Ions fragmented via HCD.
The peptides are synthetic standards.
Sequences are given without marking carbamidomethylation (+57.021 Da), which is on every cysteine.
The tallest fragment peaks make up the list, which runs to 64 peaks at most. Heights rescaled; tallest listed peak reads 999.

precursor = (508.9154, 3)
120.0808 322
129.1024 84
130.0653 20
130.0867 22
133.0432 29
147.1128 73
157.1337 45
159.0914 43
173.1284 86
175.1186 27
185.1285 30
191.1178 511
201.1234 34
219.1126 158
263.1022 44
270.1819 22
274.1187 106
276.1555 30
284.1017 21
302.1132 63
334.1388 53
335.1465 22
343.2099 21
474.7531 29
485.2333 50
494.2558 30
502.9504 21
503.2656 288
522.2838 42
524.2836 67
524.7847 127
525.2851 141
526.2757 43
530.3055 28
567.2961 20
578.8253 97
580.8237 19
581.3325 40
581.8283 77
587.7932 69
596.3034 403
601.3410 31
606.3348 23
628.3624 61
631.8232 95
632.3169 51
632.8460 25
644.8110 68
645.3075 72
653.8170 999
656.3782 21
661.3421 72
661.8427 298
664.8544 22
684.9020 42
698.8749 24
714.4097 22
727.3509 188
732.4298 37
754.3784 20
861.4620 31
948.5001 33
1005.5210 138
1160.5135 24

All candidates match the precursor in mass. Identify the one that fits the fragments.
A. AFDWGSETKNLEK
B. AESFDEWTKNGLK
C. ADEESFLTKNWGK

AFDWGSETKNLEK, listed as A. For the b and y ions, the match counts are 13 for A, 2 for B and 2 for C.

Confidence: 0.99
Ions assigned: 653.8170 [y(11)++] | 191.1178 [a(2)] | 596.3034 [y(10)++] | 120.0808 [imm. F] | 503.2656 [y(9)++] | 727.3509 [y(12)++] | 219.1126 [b(2)] | 1005.5210 [y(9)] | 274.1187 [int(DW-CO)] | 129.1024 [y(1)-H2O] | 147.1128 [y(1)] | 645.3075 [y(11)-NH3++] | 587.7932 [y(10)-NH3++] | 644.8110 [y(11)-H2O++] | 302.1132 [int(DW)] | 334.1388 [b(3)] | 485.2333 [y(12)+++] | 263.1022 [int(FD)] | 159.0914 [imm. W] | 732.4298 [y(6)] | 948.5001 [y(8)] | 861.4620 [y(7)] | 494.2558 [y(9)-H2O++] | 276.1555 [y(2)] | 474.7531 [y(8)++] | 714.4097 [y(6)-H2O] | 130.0867 [y(1)-NH3]